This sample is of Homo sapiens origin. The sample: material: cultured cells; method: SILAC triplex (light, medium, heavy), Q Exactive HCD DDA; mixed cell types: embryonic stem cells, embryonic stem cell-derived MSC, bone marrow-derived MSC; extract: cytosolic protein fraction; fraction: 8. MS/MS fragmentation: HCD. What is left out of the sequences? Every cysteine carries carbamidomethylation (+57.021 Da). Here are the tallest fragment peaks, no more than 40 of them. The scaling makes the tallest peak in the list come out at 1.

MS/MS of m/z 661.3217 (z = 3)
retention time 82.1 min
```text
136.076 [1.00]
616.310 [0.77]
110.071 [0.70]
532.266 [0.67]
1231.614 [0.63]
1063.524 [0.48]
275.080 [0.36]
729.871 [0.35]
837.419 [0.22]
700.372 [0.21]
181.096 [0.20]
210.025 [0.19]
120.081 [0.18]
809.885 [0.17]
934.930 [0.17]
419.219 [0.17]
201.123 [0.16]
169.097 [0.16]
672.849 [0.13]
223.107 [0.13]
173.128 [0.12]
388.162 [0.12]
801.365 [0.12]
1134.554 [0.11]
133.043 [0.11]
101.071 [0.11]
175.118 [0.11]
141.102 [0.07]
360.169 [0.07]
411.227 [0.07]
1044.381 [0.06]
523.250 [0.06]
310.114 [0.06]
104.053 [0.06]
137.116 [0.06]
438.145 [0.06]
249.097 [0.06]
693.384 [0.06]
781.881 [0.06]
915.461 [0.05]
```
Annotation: y1 +R (175.118), y6 (700.372), y7²⁺ +H (419.219), y9 +PE (1063.524), y9²⁺ (532.266), y10 +A (1134.554), y11 +P (1231.614), y11²⁺ (616.310), y12²⁺ +L (672.849), y14²⁺ +GG (729.871), y15²⁺ +C (809.885), y17²⁺ +SY (934.930), b2 +IS (201.123), a2 (173.128), int. PA-CO (141.102), int. PA (169.097), int. CGG (275.080), int. CGGL (388.162), int. YCGG (438.145), immonium H (110.071), immonium C(cam) (133.043), immonium Y (136.076)
Sequence: ISYCGGLPAPEHSNNPLR, probability 99%
Monoisotopic mass: 1980.9476 Da; Mass error: -2.2 ppm; Matched intensity: 79%; Source protein: Alpha-aminoadipic semialdehyde synthase, mitochondrial (AASS, Q9UDR5); Organism: Homo sapiens